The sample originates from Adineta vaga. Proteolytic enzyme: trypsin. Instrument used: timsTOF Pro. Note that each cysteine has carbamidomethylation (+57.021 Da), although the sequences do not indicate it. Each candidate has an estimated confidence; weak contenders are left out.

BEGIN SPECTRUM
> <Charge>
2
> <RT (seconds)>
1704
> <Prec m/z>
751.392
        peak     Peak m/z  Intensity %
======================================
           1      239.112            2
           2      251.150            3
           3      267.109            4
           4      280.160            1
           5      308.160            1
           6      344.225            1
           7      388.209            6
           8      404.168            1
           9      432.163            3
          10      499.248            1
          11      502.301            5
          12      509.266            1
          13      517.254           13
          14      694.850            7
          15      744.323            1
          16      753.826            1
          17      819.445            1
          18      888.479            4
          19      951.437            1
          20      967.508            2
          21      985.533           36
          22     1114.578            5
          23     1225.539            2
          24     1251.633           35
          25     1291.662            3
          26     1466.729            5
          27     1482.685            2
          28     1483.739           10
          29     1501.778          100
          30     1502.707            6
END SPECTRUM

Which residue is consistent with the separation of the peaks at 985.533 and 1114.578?
Gap of 129.045 observed, consistent with residue mass 129.043 for glutamate (E).

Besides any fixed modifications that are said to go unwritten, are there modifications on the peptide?
The answer is no.

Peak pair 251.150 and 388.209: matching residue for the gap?
Measured gap 137.059 versus residue mass 137.059: a match to histidine (H).

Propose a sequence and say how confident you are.
#1 LHHEPGTLDVIDR - 99%

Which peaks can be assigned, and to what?
239.112 [int HE-CO] | 251.150 [b2] | 267.109 [int HE] | 388.209 [b3] | 404.168 [int HHE] | 502.301 [y4] | 517.254 [b4] | 694.850 [y12++] | 888.479 [y8] | 985.533 [y9] | 1114.578 [y10] | 1251.633 [y11] | 1501.778 [p]

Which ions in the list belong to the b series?
b2, b3 and b4.

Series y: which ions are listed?
y4, y8, y9, y10, y11 and y12.

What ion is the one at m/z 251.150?
m/z 251.150 is labelled b2, which refers to the first 2 residues (LH), charge 1+.